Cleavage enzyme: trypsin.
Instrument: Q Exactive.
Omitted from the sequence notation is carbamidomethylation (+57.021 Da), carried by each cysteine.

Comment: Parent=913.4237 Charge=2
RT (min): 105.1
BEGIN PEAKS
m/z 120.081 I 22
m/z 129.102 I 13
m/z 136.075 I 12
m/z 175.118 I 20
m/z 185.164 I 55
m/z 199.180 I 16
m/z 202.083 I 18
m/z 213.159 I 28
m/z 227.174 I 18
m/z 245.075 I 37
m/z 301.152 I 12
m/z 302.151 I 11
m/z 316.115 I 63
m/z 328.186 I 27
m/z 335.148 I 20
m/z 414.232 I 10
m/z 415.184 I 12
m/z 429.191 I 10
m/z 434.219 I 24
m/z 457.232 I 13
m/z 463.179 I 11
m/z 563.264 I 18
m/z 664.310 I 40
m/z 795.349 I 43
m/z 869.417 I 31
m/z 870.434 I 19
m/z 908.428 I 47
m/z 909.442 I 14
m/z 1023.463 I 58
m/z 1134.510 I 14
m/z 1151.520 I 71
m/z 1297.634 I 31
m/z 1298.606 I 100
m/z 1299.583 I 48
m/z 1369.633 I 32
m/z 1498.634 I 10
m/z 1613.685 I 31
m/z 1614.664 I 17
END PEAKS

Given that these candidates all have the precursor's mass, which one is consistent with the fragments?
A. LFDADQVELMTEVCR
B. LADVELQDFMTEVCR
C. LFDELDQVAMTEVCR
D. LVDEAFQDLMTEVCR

D, LVDEAFQDLMTEVCR.

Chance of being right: 99%
What each peak is: 120.081 -> F immonium; 175.118 -> y1; 185.164 -> a2; 213.159 -> b2; 245.075 -> internal-DE; 316.115 -> internal-DEA; 328.186 -> b3; 335.148 -> y2; 415.184 -> internal-VDEA; 434.219 -> y3; 457.232 -> b4; 463.179 -> internal-DEAF; 563.264 -> y4; 664.310 -> y5; 795.349 -> y6; 908.428 -> y7; 1023.463 -> y8; 1134.510 -> y9-NH3; 1151.520 -> y9; 1298.606 -> y10; 1369.633 -> y11; 1613.685 -> y13